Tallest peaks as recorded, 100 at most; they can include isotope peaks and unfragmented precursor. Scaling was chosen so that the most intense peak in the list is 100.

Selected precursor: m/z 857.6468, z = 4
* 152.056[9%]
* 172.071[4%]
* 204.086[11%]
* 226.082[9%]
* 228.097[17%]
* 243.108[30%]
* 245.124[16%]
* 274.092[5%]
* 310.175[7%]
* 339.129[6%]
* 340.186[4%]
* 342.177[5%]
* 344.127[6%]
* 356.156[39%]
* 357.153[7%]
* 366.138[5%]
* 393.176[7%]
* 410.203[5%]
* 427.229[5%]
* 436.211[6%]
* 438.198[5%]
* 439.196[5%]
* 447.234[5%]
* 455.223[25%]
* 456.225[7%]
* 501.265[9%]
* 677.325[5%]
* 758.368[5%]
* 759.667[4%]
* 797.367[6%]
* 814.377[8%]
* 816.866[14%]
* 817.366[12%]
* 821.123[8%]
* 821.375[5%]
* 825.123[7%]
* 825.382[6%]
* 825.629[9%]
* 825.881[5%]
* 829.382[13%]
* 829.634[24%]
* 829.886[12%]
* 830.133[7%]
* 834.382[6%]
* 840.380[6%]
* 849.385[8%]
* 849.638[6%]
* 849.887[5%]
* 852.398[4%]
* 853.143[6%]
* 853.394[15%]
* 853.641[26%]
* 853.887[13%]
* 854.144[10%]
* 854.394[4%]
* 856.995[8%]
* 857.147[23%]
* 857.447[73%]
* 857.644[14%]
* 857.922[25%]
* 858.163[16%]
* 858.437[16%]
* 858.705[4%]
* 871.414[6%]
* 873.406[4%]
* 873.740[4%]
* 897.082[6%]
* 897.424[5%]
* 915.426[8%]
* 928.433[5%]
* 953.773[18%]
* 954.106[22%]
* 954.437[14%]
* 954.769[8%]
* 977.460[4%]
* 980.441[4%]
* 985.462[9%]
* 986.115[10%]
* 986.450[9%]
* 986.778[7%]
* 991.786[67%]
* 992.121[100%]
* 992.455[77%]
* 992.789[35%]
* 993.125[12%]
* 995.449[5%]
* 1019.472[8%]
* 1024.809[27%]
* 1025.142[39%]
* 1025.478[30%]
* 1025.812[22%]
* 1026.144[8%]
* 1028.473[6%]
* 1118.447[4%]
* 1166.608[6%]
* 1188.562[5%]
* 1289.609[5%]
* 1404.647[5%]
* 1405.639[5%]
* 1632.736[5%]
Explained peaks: y(2) +YK (310.175); y(3) +H (447.234); y(5) +TE (677.325); y(6) +H (814.377); y(7) +T (915.426); y(10) +SSV (1188.562); y(11) +T (1289.609); y(12) +D (1404.647); y(14) +PM (1632.736); y(14) 2+ (816.866); y(19) 3+ (759.667); y(20) 3+ +L (797.367); y(25) 3+ (953.773); y(26) 3+ +N (991.786); y(27) 3+ +V (1024.809); y(29) 4+ +NQ (829.382); b(2) +[Acetyl]-AN (228.097); b(3) +Q (356.156); b(4) +V (455.223); b(3)-NH3 (339.129); b(4)-NH3 (438.198); b(15)-NH3 2+ (825.382); a(4) (427.229); precursor-H2O 4+ (853.143); precursor-NH3 4+ (853.394); precursor 4+ (857.644); int NG (172.071); int NQ (243.108); int NQV (342.177); int PMD (344.127); int NGNA (357.153); b(4) iso1 (456.225); y(14) 2+ iso1 (817.366); b(15)-NH3 2+ iso1 (825.881); y(29) 4+ iso1 (829.634); y(29) 4+ iso2 (829.886); y(29) 4+ iso3 (830.133); precursor-NH3 4+ iso1 (853.641); precursor-NH3 4+ iso2 (853.887); precursor-NH3 4+ iso3 (854.144); y(25) 3+ iso1 (954.106); y(25) 3+ iso2 (954.437); y(25) 3+ iso3 (954.769); y(26) 3+ iso1 (992.121); y(26) 3+ iso2 (992.455); y(26) 3+ iso3 (992.789); y(27) 3+ iso1 (1025.142); y(27) 3+ iso2 (1025.478); y(27) 3+ iso3 (1025.812); y(12) iso1 (1405.639)
Possible peptides: {"[Acetyl]-ANQVNGNAVQLKEEEEPMDTSSVTHTEHYK": "high, 99%"}
PTMs: acetylation on the N-terminus | Chemical formula: C143H223N41O55S | Calculated mass: 3426.5634 Da | Precursor error: -1.5 ppm | Share of listed intensity explained: 65% | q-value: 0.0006 | Order not shown by the fragments: G6-Q10, K12-E16, P17-M18, S21-V23, T26-E27, Y29-K30

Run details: The proteins underwent trypsin digestion. Precursor fragmentation: HCD.